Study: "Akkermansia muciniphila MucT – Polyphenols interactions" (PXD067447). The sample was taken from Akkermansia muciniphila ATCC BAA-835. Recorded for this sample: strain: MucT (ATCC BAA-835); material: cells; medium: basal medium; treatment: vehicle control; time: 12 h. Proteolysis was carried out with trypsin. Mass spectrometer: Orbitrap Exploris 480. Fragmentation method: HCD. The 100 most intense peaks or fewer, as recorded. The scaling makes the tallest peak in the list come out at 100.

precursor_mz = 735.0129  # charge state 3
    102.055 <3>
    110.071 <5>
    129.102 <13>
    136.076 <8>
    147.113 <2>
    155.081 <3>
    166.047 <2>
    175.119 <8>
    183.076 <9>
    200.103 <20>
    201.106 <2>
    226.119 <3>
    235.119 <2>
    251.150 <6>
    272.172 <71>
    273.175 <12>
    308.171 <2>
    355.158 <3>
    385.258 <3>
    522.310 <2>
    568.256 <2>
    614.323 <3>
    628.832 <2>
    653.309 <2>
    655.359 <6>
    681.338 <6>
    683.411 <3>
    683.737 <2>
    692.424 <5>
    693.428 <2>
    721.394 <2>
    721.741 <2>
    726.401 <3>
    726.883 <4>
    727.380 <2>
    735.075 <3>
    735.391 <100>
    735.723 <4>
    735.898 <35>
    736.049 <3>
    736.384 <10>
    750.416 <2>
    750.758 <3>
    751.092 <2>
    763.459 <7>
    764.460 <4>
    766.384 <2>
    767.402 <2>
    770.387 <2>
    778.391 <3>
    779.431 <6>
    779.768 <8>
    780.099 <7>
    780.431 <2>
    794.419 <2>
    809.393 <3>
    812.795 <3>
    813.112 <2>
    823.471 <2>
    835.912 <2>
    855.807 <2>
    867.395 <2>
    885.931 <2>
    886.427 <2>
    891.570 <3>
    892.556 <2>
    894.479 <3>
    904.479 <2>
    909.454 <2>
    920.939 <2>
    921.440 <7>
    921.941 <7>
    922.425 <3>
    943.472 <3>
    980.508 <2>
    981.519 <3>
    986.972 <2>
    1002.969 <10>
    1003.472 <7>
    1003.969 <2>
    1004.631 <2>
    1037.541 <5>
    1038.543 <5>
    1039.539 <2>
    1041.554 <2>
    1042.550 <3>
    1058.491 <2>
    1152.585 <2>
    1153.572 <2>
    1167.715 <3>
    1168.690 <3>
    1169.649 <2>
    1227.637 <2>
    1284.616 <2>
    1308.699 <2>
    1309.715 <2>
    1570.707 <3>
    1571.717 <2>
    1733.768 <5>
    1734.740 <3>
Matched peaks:
y2	272.172
b2	200.103
y2+i	273.175
b2-NH3	183.076
imm Y	136.076
y1	175.119
imm H	110.071
imm E	102.055
y8+i	1042.550
y7	894.479
y5	653.309
y6	766.384
y8	1041.554
b2+i	201.106
y11	1308.699
y16(2+)	920.939
ID: AQYGNDMDGPIFKLEHDPR, probability 99%
Formula: C96H143N27O31S | Mass error: +0.2 ppm | Bond coverage: 9 of 18 | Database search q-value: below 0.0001 | Taxon: Akkermansia muciniphila | Order not fixed by the main ion series: A1-Q2, G4-D8, G9-I11, E15-D17